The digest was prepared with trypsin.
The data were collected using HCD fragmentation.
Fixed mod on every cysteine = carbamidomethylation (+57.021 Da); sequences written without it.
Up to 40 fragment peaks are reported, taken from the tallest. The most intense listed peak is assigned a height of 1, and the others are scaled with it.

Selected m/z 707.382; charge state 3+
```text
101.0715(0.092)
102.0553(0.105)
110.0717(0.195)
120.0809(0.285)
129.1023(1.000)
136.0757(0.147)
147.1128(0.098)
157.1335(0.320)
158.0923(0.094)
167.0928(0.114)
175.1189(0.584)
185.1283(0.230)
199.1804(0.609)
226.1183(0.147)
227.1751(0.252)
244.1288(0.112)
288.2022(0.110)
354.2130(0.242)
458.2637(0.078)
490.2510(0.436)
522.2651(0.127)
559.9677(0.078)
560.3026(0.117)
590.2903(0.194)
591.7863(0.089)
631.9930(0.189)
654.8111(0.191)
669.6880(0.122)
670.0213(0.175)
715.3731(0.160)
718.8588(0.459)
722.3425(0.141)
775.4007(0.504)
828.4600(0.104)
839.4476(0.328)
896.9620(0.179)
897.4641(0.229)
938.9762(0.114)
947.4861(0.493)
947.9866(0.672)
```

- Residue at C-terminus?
  Arginine [R].

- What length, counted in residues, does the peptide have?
  The peptide is 18 residues long.

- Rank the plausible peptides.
  #1 ILTDKLKEAETRAEFAER | confident

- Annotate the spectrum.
  E immonium = 102.0553, F immonium = 120.0809, y1-NH3 = 158.0923, y1 = 175.1189, a2 = 199.1804, b2 = 227.1751, int. DK = 244.1288, int. LTDK = 458.2637, y8++ = 490.2510, y4 = 522.2651, y10++ = 590.2903, y16+++ = 631.9930, y11++ = 654.8111, y17+++ = 669.6880, y17+++ isotope = 670.0213, y12++ = 718.8588, y6 = 722.3425, y13++ = 775.4007, y14++ = 839.4476, y15++ = 896.9620, y15++ isotope = 897.4641, y16-NH3++ = 938.9762, y16++ = 947.4861, y16++ isotope = 947.9866